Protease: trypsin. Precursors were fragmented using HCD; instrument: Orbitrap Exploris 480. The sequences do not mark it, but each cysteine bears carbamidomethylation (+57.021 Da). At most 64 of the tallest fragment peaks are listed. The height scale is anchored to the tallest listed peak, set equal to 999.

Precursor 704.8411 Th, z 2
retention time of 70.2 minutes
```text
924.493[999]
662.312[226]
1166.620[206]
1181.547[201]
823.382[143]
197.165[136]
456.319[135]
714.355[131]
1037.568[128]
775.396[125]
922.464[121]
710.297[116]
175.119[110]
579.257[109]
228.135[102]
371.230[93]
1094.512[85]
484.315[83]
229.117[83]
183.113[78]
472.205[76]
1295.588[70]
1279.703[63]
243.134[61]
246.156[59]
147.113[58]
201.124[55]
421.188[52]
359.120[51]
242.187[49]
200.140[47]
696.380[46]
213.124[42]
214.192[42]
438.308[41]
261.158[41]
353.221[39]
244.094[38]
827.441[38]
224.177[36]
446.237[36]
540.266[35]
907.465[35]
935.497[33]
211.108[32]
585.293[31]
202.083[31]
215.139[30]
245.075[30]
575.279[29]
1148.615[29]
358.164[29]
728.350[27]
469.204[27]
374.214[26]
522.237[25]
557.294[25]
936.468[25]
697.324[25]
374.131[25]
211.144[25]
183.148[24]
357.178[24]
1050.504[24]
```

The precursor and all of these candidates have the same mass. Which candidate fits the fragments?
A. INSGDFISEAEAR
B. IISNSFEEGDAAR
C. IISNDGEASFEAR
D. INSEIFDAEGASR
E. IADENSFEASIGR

The answer is A.

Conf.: confident
Peak assignments: 175.119 y1 | 246.156 y2 | 446.237 y4 | 575.279 y5 | 662.312 y6 | 775.396 y7 | 922.464 y8 | 1094.512 y10 | 1181.547 y11 | 1295.588 y12 | 228.135 b2 | 211.108 b2-NH3 | 469.204 b5-H2O | 200.140 a2 | 374.131 int. NSGD
Further peaks fit a co-eluting peptide: IDENILMGTCNK, 2+, precursor 704.34. Ions: 147.113 y1 | 229.117 b2 | 261.158 y2 | 358.164 b3 | 421.188 y3 | 472.205 b4 | 522.237 y4 | 579.257 y5 | 585.293 b5 | 710.297 y6 | 823.382 y7 | 936.468 y8 | 1050.504 y9